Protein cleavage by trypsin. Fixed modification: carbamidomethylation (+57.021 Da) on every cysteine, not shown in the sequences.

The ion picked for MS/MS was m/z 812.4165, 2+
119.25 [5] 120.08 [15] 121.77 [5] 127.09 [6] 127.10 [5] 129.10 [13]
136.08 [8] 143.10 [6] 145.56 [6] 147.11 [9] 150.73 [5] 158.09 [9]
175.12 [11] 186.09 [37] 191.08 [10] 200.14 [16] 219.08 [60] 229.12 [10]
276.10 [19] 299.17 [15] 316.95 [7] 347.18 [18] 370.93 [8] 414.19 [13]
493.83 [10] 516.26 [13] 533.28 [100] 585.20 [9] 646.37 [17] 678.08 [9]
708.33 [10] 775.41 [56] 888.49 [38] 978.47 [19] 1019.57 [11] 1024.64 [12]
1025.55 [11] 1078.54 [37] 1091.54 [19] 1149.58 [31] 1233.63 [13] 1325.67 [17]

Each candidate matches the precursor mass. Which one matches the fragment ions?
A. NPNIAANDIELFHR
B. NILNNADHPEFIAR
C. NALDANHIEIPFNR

Selected: C, NALDANHIEIPFNR. The b and y ions that match come to 1 for A, 1 for B and 12 for C.

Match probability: 99%
Peak identities:
120.08: Imm-F
158.09: a_2
175.12: y_1
186.09: b_2
229.12: int LD
299.17: b_3
414.19: b_4
516.26: y_4-NH3
533.28: y_4
646.37: y_5
775.41: y_6
888.49: y_7
978.47: b_9
1025.55: y_8
1091.54: b_10
1325.67: y_11